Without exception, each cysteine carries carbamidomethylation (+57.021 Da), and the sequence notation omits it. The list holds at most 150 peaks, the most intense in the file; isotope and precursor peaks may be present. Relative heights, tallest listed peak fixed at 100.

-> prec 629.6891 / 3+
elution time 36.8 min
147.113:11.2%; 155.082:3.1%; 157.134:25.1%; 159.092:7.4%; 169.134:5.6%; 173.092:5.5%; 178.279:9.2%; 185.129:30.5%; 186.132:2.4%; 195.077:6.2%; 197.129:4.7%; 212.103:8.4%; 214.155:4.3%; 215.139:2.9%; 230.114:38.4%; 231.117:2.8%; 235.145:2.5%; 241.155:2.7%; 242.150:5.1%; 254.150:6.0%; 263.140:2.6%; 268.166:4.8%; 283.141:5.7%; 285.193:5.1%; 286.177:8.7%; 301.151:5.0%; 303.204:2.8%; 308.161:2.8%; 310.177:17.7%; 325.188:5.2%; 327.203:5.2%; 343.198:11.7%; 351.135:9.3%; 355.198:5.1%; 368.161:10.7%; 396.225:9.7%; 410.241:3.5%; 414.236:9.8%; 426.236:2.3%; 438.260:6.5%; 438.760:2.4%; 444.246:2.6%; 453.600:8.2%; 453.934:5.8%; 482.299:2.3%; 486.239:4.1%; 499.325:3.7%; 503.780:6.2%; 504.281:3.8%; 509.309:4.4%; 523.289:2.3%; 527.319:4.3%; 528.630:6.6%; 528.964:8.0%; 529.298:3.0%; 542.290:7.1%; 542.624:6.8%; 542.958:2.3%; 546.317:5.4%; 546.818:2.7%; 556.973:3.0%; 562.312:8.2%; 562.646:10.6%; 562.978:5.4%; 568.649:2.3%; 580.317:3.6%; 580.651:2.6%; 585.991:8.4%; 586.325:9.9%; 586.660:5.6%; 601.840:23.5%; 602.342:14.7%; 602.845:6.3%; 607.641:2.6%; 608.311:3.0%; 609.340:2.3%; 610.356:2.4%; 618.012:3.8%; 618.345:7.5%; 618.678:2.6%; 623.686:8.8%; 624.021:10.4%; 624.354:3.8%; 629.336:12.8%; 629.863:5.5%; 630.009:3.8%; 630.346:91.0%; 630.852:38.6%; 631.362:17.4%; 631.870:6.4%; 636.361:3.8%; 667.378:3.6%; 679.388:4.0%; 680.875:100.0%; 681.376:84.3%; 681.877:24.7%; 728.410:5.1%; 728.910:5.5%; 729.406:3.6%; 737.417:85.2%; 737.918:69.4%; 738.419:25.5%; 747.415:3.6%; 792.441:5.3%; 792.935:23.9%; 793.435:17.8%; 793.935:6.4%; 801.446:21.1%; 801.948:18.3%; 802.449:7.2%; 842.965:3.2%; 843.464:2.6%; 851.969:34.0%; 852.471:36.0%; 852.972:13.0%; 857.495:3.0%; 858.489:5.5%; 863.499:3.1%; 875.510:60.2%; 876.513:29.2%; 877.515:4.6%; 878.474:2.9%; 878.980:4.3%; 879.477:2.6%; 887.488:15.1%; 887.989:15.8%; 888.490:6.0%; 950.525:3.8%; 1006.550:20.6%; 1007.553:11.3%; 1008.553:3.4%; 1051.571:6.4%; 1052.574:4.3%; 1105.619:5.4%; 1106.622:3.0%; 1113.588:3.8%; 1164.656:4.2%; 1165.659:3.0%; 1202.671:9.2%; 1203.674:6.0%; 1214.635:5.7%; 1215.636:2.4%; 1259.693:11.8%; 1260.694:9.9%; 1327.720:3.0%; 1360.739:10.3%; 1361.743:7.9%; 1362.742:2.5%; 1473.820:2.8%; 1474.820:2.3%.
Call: LATQLTGPVMPVRNVYK (99%)
Modified residues: none | Precursor mass error: +0.4 ppm | Matched intensity: 73% | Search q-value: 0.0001 | Protein: Large ribosomal subunit protein eL13 (RPL13, P26373) | Position in protein: 146-162 | Organism: Homo sapiens | Residues the ladder does not order: P11-V12, N14-V15
Assignments: y1 at 147.113; int GP at 155.082; a2 at 157.134; int PV-CO at 169.134; int AT at 173.092; b2 at 185.129; b2 M+1 at 186.132; int PV at 197.129; int TQ-H2O at 212.103; int QL-CO at 214.155; int LT at 215.139; int TQ at 230.114; int VM at 231.117; int VY-CO at 235.145; int QL at 242.150; int GPV at 254.150; int VY at 263.140; b3-H2O at 268.166; int ATQ-H2O at 283.141; b3 at 286.177; int ATQ at 301.151; y2 at 310.177; int TQL-H2O at 325.188; int TQL at 343.198; int TGPV at 355.198; b4-H2O at 396.225; b4 at 414.236; y7++ at 438.260; y7++ M+1 at 438.760; int TQLT at 444.246; a5 at 499.325; y8++ at 503.780; y8++ M+1 at 504.281; b5-H2O at 509.309; y4 at 523.289; b5 at 527.319; y10++ at 601.840; y10++ M+1 at 602.342; y10++ M+2 at 602.845; b6-H2O at 610.356; precursor-H2O+++ at 623.686; precursor-H2O+++ M+1 at 624.021; precursor-H2O+++ M+2 at 624.354; b7-H2O at 667.378; y5 at 679.388; y12++ at 680.875; y12++ M+1 at 681.376; y12++ M+2 at 681.877; y13-H2O++ at 728.410; y13-NH3++ at 728.910; int PVRNVY at 729.406; y13++ at 737.417; y13++ M+1 at 737.918; y13++ M+2 at 738.419; y14-H2O++ at 792.441; y14-NH3++ at 792.935; y14-NH3++ M+1 at 793.435; y14-NH3++ M+2 at 793.935; y14++ at 801.446; y14++ M+1 at 801.948; y14++ M+2 at 802.449; y15-H2O++ at 842.965; y15-H2O++ M+1 at 843.464; y15++ at 851.969; y15++ M+1 at 852.471; y15++ M+2 at 852.972; y7-NH3 at 858.489; b9-H2O at 863.499; y7 at 875.510; y7 M+1 at 876.513; y7 M+2 at 877.515; y16-NH3++ at 878.980; y16-NH3++ M+1 at 879.477; y16++ at 887.488; y16++ M+1 at 887.989; y16++ M+2 at 888.490; y8 at 1006.550; y8 M+1 at 1007.553; y8 M+2 at 1008.553; y9 at 1105.619; y9 M+1 at 1106.622; y10 at 1202.671; y10 M+1 at 1203.674; y11 at 1259.693; y11 M+1 at 1260.694; y12 at 1360.739; y12 M+1 at 1361.743; y12 M+2 at 1362.742; y13 at 1473.820; y13 M+1 at 1474.820

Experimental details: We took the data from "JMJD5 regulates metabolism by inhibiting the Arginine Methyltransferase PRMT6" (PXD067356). The study's record names Homo sapiens and Mus musculus. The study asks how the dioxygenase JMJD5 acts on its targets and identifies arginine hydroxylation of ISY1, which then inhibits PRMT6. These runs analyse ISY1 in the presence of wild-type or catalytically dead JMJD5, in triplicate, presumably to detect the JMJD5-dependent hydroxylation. Conditions of this sample: genotype: JMJD5 wild type. Proteins were cut into peptides with trypsin. Spectra were recorded on Orbitrap Fusion Lumos using HCD fragmentation.